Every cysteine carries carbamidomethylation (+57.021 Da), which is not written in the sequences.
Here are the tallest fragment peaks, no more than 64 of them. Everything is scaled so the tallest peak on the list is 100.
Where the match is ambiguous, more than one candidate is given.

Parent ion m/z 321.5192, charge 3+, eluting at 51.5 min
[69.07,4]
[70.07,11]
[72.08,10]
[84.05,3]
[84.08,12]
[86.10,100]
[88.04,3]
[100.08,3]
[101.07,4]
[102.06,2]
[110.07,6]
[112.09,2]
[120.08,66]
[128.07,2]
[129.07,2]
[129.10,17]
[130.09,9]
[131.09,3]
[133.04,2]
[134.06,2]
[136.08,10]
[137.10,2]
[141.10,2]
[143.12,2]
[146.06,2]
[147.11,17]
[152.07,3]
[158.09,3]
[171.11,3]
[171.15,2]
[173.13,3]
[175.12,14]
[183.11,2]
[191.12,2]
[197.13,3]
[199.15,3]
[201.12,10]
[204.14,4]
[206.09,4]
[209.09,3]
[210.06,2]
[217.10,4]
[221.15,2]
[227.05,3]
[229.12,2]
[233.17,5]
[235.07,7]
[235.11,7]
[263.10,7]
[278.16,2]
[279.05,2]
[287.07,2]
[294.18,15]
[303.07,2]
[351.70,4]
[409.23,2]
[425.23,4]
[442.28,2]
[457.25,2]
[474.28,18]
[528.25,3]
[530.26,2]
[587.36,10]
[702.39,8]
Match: IFDLGNKR
How sure: high, 99%
Chemical formula: C43H71N13O12
Calculated monoisotopic mass: 961.5345 Da
Precursor error: +1.3 ppm
Matched intensity: 63%
Backbone bonds with an ion: 5 of 7
Protein: Large ribosomal subunit protein uL16 (rpl-10L, Q09533)
Residues: 33-40
Organism: Caenorhabditis elegans
Fragment annotation: {"imm K-NH3": 84.08, "imm L/I": 86.10, "imm D": 88.04, "imm R-NH3": 112.09, "imm F": 120.08, "int. LG-CO": 143.12, "y1-NH3+": 158.09, "int. LG": 171.11, "y1+": 175.12, "int. DL-CO": 201.12, "int. DL": 229.12, "a2+": 233.17, "int. FD-CO": 235.11, "int. FD": 263.10, "y5++": 294.18, "y6++": 351.70, "y7++": 425.23, "y4-NH3+": 457.25, "y4+": 474.28, "y5+": 587.36, "y6+": 702.39}

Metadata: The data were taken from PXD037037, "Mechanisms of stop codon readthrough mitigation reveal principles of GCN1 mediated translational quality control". Species listed for the study: Caenorhabditis elegans and Homo sapiens. The proteins had been digested by trypsin. Instrument: Q Exactive HF; fragmentation: HCD.